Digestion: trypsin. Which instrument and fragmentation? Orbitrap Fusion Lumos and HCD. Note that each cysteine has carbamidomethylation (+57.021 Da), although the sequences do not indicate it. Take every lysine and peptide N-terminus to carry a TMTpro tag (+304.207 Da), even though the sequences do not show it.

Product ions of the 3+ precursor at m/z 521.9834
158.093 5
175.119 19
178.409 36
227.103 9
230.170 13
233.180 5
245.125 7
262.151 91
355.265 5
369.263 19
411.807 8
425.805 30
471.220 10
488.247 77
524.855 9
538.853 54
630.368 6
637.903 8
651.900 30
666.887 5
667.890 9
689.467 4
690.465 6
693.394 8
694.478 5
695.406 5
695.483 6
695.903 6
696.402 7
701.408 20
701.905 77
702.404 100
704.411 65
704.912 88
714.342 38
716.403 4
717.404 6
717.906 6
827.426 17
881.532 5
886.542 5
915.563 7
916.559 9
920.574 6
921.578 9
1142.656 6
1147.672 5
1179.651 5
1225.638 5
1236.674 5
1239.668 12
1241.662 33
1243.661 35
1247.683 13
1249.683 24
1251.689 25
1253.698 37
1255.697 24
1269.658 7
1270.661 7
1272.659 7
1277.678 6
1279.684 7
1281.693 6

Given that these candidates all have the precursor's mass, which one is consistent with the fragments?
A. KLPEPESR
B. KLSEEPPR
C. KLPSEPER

Select A (KLPEPESR).

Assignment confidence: very high, 99%
Peak assignments: {"158.093": "y1-NH3", "175.119": "y1", "245.125": "y2-NH3", "262.151": "y2", "369.263": "b1²⁺", "425.805": "b2²⁺", "471.220": "y4-NH3", "488.247": "y4", "538.853": "b4²⁺", "651.900": "b6²⁺", "714.342": "y6", "827.426": "y7"}